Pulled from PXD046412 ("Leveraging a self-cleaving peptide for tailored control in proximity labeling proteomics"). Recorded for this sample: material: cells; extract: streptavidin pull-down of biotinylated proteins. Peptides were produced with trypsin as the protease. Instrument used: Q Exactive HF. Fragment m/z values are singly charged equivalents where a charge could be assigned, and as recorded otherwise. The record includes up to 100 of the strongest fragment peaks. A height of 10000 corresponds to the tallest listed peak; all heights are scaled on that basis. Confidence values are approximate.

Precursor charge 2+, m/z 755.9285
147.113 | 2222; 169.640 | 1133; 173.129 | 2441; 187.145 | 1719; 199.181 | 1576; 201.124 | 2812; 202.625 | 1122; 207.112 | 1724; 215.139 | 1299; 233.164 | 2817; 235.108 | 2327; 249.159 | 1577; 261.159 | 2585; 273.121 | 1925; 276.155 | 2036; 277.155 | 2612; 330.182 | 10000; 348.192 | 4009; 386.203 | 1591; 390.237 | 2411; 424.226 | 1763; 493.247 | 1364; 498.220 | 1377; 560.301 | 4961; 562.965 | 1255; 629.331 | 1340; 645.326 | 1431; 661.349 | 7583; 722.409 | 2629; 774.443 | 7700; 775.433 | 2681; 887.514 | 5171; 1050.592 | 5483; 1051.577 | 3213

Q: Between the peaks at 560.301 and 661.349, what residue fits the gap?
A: Difference 101.048, in line with threonine (T) (residue mass 101.048).

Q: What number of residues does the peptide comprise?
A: The peptide has 13 residues.

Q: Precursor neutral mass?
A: Multiplying (m/z − 1.00728) by 2 gives a neutral mass of 1509.842 Da.

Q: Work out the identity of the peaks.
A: {"147.113": "y1", "173.129": "a2", "187.145": "int(IT-CO)", "201.124": "b2", "207.112": "int(SF-CO)", "215.139": "int(IT)", "233.164": "int(FL-CO)", "235.108": "int(SF)", "249.159": "int(LY-CO)", "261.159": "int(FL)", "273.121": "int(TGN)", "276.155": "y2", "277.155": "int(LY)", "330.182": "b3-H2O", "348.192": "b3", "386.203": "int(ITGN)", "390.237": "int(LYL)", "424.226": "int(FLY)", "560.301": "y5", "661.349": "y6", "774.443": "y7", "887.514": "y8", "1050.592": "y9"}

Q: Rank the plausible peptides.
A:
* LSFLYLITGNLEK [99%]

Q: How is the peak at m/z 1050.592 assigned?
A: m/z 1050.592 = y9; the last 9 residues (YLITGNLEK), charge 1+.

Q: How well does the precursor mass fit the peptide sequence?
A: The expected m/z is 755.9294, making the error -1.2 ppm.

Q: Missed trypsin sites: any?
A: No missed sites.

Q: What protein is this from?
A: Coatomer subunit alpha (COPA, P53621), residues 703 to 715.